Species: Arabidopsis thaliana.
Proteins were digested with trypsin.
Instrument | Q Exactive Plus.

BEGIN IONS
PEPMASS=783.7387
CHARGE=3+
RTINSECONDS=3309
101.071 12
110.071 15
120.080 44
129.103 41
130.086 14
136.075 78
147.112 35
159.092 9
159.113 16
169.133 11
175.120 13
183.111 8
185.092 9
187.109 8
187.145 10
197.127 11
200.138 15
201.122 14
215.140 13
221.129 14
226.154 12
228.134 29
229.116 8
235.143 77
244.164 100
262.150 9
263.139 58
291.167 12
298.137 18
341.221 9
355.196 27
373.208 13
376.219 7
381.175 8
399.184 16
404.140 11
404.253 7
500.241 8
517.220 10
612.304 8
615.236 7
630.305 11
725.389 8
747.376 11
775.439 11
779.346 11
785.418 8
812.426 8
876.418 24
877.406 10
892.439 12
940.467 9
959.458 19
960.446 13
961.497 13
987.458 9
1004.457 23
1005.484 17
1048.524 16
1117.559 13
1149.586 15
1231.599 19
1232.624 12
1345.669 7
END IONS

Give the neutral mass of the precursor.
2348.194 Da = 3 × (m/z − 1.00728).

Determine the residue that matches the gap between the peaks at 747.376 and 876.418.
The two peaks differ by 129.042; this matches glutamate (E), residue mass 129.043.

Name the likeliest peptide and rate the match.
VYLSSNDLLLNLQEM[Oxidation]NLEPK, probability 99%

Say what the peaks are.
244.16 is y2+, 136.08 is immonium Y, 235.14 is a2+, 263.14 is b2+, 129.10 is y1-H2O+, 147.11 is y1+, 228.13 is int(LN), 355.20 is y3-H2O+, 876.42 is y7+, 1004.46 is y8+, 1231.60 is y10+, 200.14 is int(LN-CO), 201.12 is int(LS), 130.09 is y1-NH3+, 1117.56 is y9+, 373.21 is y3+, 226.15 is y2-H2O+, 101.07 is immonium Q, 892.44 is b8+, 747.38 is y6+, 404.14 is int(SSND), 779.35 is b7+, 987.46 is y8-NH3+, 940.47 is y8-CH4SO+, 341.22 is int(LLN), 187.11 is y3++, 229.12 is int(DL), 183.11 is int(LS-H2O), 376.22 is b3+